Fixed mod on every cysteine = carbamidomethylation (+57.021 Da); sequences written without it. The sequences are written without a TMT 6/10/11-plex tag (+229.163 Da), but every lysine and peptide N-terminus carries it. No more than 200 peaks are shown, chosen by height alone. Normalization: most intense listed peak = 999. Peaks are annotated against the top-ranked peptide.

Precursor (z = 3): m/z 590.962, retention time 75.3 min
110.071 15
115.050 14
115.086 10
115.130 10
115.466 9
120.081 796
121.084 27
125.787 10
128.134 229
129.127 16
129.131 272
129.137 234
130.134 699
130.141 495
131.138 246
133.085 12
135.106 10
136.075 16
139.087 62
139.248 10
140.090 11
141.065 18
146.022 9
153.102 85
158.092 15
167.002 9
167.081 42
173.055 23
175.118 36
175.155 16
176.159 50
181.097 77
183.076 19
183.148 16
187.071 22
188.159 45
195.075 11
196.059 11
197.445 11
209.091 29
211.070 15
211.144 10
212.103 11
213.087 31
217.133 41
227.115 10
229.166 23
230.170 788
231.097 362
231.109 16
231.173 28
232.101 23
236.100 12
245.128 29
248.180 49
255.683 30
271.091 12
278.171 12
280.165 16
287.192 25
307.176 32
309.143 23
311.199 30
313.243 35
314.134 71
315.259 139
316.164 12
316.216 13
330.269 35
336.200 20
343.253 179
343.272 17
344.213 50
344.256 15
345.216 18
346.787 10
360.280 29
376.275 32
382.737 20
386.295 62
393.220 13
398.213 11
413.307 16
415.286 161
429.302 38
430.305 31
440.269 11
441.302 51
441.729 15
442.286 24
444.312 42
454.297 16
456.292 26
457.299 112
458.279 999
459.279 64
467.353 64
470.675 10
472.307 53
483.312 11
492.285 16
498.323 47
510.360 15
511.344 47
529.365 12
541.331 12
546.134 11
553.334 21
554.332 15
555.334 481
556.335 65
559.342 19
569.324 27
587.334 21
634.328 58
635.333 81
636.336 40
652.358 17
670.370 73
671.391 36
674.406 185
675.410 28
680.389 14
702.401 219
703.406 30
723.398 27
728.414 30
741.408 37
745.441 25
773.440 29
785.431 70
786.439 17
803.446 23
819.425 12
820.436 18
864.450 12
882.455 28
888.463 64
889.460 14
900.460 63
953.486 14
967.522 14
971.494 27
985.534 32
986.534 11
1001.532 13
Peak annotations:
231.097 → y2
343.253 → b1
458.279 → b2
555.334 → b3
702.401 → b4
773.440 → b5
888.463 → b6
680.389 → b9²⁺
819.425 → b11²⁺
213.087 → y2-H2O
314.134 → y3-H3PO4
671.391 → y4-H3PO4
336.200 → y4-H3PO4²⁺
728.414 → y5-H3PO4
785.431 → y6-H3PO4
393.220 → y6-H3PO4²⁺
900.460 → y7-H3PO4
971.494 → y8-H3PO4
440.269 → b2-H2O
315.259 → a1
674.406 → a4
745.441 → a5
115.050 → internal GG
173.055 → internal DG
187.071 → internal AD
217.133 → internal PF-CO
245.128 → internal PF
316.164 → internal PFA
415.286 → internal GK
472.307 → internal GGK
587.334 → internal DGGK
120.081 → imm(F)
230.170 → tag ion
128.134 → reporter ion
129.127 → reporter ion
129.131 → reporter ion
129.137 → reporter ion
130.134 → reporter ion
130.141 → reporter ion
131.138 → reporter ion
121.084 → imm(F) isotope
231.173 → tag ion isotope
232.101 → y2 isotope
344.256 → b1 isotope
459.279 → b2 isotope
556.335 → b3 isotope
675.410 → a4 isotope
703.406 → b4 isotope
786.439 → y6-H3PO4 isotope
889.460 → b6 isotope
Interpretation: LDPFADGGKT(ph)PD 99%
Mods: phosphorylation on T10
Calculated mass: 1769.8643 Da
Matched intensity: 75%
Bonds covered: 9 of 11
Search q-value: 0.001
Species: Homo sapiens
Termini: one end was not made by the enzyme
Residues the ladder does not order: G7-K9

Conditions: The sample was sourced from Homo sapiens. Experimental condition: strain: KKU-100; material: biliary tract cancer cells; extract: IMAC phosphopeptide enrichment. Protease used: trypsin. The instrument was Q Exactive.